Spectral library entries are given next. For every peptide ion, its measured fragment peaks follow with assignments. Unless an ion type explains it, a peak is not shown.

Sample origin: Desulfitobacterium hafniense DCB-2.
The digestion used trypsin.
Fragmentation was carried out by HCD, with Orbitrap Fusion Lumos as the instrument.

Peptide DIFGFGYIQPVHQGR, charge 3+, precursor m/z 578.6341
(101.072,2%) <Imm-Q>
(110.072,5%) <Imm-H>
(120.082,69%) <Imm-F>
(136.077,25%) <Imm-Y>
(158.093,2%) <y1-NH3+>
(175.120,4%) <y1+>
(177.103,11%) <internal FG-CO>
(193.098,10%) <internal GY-CO>
(201.124,100%) <a2+>
(205.098,13%) <internal FG>
(221.093,5%) <internal GY>
(229.120,14%) <b2+>
(232.142,6%) <y2+>
(242.151,5%) <internal IQ>
(249.134,4%) <y4++>
(262.120,10%) <internal GFG>
(266.126,4%) <internal HQ>
(334.177,3%) <internal GYI>
(334.190,2%) <internal PVH>
(343.174,2%) <y3-NH3+>
(347.195,4%) <y6++>
(352.167,2%) <internal FGF>
(360.201,8%) <y3+>
(368.163,6%) <internal FGY>
(402.712,3%) <y7-NH3++>
(425.184,4%) <internal GFGY>
(433.210,3%) <b4+>
(462.248,3%) <internal QPVH>
(480.234,5%) <y4-NH3+>
(497.260,16%) <y4+>
(596.330,6%) <y5+>
(676.356,5%) <y6-NH3+>
(693.382,82%) <y6+>
(804.415,11%) <y7-NH3+>
(821.441,20%) <y7+>
(917.499,2%) <y8-NH3+>
(934.525,17%) <y8+>
(1097.588,5%) <y9+>
(1154.610,6%) <y10+>
(1155.613,7%) <y10+ isotope>
ID confidence: 99%

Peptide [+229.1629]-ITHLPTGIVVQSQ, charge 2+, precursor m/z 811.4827
(147.077,10%) <y1+>
(216.099,6%) <y2-H2O+>
(228.136,6%) <internal VQ>
(230.171,10%) <intact tag>
(234.110,12%) <y2+>
(238.120,15%) <internal PTG-H2O>
(256.131,23%) <internal PTG>
(343.255,8%) <b1+>
(344.157,8%) <y3-H2O+>
(369.216,9%) <internal LPTG>
(444.305,22%) <b2+>
(446.781,6%) <b6++>
(466.284,14%) <b7-H2O++>
(468.284,10%) <internal PTGIV>
(475.291,47%) <b7++>
(531.832,30%) <b8++>
(553.370,10%) <a3+>
(581.365,69%) <b3+>
(666.455,10%) <a4+>
(694.449,100%) <b4+>
(949.568,12%) <b7+>
(1161.724,14%) <b9+>
ID confidence: 99%